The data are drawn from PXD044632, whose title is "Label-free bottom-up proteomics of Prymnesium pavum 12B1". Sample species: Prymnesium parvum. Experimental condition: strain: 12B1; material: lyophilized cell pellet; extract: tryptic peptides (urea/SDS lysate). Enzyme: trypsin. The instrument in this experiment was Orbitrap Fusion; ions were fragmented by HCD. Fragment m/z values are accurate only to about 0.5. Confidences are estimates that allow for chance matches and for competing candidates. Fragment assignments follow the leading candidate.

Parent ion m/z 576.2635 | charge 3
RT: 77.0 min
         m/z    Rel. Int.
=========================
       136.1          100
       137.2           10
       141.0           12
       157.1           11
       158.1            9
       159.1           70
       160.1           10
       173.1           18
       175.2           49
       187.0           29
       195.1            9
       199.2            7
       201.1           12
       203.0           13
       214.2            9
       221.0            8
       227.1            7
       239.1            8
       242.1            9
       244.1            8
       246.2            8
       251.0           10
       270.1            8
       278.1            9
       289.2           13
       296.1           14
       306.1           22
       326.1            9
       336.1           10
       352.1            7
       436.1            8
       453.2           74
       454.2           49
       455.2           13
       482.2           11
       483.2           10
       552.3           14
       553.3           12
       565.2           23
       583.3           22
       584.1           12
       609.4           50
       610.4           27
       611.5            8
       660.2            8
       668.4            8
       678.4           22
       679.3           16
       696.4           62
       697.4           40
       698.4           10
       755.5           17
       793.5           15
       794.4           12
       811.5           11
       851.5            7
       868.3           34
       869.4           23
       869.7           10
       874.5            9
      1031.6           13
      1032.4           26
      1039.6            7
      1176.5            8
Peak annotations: imm(Y) = 136.1, y1-H2O = 157.1, a2 = 159.1, y1 = 175.2, b2 = 187.0, y3++ = 227.1, b3-H2O = 270.1, y2-NH3 = 289.2, y2 = 306.1, y3-NH3 = 436.1, y3 = 453.2, b5 = 482.2, y4 = 552.3, b6-H2O = 565.2, b6 = 583.3, b6 isotope = 584.1, y5 = 609.4, a7 = 668.4, b7-H2O or y6-H2O = 678.4, y6 or b7 = 696.4, y7 = 811.5, y8-NH3 = 851.5, y8 = 868.3, y8 isotope = 869.4, y9 or b10 = 1031.6
First choice: DATGHTIYGDSGVFMR
Est. probability: 0.99
Other possibilities: none
Modified residues: none
Calculated mass: 1725.7781 Da
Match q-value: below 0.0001
Taxon: Prymnesium parvum